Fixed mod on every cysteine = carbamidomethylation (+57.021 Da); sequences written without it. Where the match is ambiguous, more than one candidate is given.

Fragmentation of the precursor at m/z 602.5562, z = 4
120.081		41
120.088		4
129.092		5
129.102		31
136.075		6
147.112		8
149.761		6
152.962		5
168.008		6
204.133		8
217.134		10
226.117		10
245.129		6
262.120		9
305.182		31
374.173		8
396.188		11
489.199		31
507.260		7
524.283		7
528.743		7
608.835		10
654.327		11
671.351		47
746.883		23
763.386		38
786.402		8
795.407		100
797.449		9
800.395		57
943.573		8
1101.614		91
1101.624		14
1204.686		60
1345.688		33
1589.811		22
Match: EGLNKFEPFEDPLKSELETGK 0.90
PTMs: none
Chemical formula: C108H167N25O37
Theoretical neutral mass: 2406.1955 Da
Share of listed intensity explained: 78%
Backbone bonds with an ion: 8 of 20
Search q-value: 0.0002
Neutral mass: 2406.196 Da
Peak annotations: {"147.112": "y1 +K", "204.133": "y2 +G", "305.182": "y3 +T", "763.386": "y7", "1101.614": "y10 +PLK", "1345.688": "y12 +ED", "746.883": "y13(2+) +F", "1589.811": "y14 +P", "795.407": "y14(2+)", "129.102": "y1-H2O", "786.402": "y14-H2O(2+)", "396.188": "b4-H2O", "524.283": "b5-H2O", "671.351": "b6-H2O", "800.395": "b7-H2O", "217.134": "internal PF-CO", "245.129": "internal PF", "374.173": "internal FEP", "489.199": "internal PFED", "120.081": "imm(F)"}

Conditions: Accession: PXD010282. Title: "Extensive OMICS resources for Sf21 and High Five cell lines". The study covers Spodoptera frugiperda and Trichoplusia ni. Recorded for this sample: strain: High Five; material: cells; extract: tryptic peptides, high pH reversed-phase prefractionated; method: MaxQuant Andromeda peak list, HCD FTMS. enzyme=trypsin. These are deconvoluted peaks, so an ion of higher charge, the precursor included, can appear at its 1+ m/z.